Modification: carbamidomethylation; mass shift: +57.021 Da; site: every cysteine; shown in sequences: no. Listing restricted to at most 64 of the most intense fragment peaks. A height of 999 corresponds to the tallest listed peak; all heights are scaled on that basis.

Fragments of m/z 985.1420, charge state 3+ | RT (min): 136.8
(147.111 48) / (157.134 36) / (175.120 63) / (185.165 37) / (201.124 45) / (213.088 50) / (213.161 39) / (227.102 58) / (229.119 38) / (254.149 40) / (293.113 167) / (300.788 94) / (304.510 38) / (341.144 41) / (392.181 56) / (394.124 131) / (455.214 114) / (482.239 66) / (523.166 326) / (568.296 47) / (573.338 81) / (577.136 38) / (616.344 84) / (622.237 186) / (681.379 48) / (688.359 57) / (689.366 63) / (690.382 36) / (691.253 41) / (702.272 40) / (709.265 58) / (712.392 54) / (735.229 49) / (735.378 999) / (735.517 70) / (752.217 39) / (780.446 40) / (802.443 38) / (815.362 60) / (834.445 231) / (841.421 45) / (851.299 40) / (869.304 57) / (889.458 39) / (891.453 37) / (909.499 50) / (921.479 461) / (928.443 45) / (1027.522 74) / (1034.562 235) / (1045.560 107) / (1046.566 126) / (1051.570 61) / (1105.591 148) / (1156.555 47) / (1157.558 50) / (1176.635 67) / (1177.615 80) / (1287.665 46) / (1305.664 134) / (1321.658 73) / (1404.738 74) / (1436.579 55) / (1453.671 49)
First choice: DDYEVSCPELDLLVEAALSVPGVYGSR
P(correct): 99%
Modifications: only the fixed ones
Elemental formula: C129H201N31O46S
Matched intensity: 68%
Source protein: Galactokinase (Galk1, A0A8I6ARU6)
Protein's organism: Rattus norvegicus
Observed mass: 2952.404 Da
Order taken from the database: D1-Y3, P8-L12, P21-V23, Y24-S26
Labelled peaks: 175.120 -> y1; 185.165 -> int LV-CO; 201.124 -> int LS; 213.161 -> int LV; 227.102 -> int PE; 229.119 -> int EV; 254.149 -> int VPG; 293.113 -> int YE; 392.181 -> int YEV; 394.124 -> b3; 455.214 -> int PELD; 482.239 -> y4; 523.166 -> b4; 568.296 -> int PELDL; 622.237 -> b5; 681.379 -> int PELDLL; 691.253 -> b6-H2O; 709.265 -> b6; 735.378 -> y7; 834.445 -> y8; 851.299 -> b7-H2O; 869.304 -> b7; 921.479 -> y9; 1034.562 -> y10; 1105.591 -> y11; 1176.635 -> y12; 1287.665 -> y13-H2O; 1305.664 -> y13; 1404.738 -> y14; 1436.579 -> b12

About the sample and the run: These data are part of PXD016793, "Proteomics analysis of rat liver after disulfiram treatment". Taxon: Rattus norvegicus. Sample conditions: strain: Sprague-Dawley; material: liver; treatment: none (standard diet alone); dose: 0 mg/kg body weight; medium: standard diet; time: 12 weeks. Cleavage enzyme: trypsin. Spectra were acquired by HCD fragmentation; the instrument was Q Exactive.